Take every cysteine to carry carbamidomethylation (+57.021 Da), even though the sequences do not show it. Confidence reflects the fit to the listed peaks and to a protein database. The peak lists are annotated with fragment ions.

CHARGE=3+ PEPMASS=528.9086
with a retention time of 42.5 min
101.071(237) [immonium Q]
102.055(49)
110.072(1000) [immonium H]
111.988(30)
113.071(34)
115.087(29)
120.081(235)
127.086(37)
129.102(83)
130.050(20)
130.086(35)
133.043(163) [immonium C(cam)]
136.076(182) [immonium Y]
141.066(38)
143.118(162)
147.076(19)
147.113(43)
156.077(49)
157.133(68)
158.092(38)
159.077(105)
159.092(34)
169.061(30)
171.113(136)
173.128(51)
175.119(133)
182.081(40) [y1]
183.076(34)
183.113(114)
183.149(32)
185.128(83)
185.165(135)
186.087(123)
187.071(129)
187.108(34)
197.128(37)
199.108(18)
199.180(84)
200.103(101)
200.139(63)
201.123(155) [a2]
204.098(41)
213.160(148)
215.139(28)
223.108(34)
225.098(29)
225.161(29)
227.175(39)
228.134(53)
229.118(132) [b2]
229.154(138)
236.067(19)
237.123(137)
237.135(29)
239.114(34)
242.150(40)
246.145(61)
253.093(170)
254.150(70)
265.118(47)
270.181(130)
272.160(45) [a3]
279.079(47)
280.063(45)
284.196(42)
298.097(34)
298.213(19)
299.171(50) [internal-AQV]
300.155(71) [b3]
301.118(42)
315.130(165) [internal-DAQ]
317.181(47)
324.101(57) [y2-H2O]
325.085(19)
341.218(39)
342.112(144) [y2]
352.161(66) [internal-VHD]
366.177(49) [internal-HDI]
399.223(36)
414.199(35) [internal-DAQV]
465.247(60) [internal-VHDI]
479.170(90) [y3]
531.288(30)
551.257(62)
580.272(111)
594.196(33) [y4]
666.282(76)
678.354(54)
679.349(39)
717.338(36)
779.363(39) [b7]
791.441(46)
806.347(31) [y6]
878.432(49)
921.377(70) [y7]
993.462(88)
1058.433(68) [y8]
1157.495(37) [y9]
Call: IDAQVHDIVDHCY
ID confidence: 98%
Mass error: +0.1 ppm
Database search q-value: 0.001
Protein: ATP-dependent zinc metalloprotease FtsH (ftsH, Q31PP7)
Residues: 565-577
Organism: Synechococcus elongatus

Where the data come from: Material from Synechococcus elongatus PCC 7942 = FACHB-805 was analysed. Experimental condition: strain: PCC 7942; material: isolated thylakoid membranes; genotype: wild type; medium: BG11; treatment: growth light (40 µmol photons m-2 s-1); time: 14 days. The proteins were cleaved with trypsin. Spectra from Q Exactive.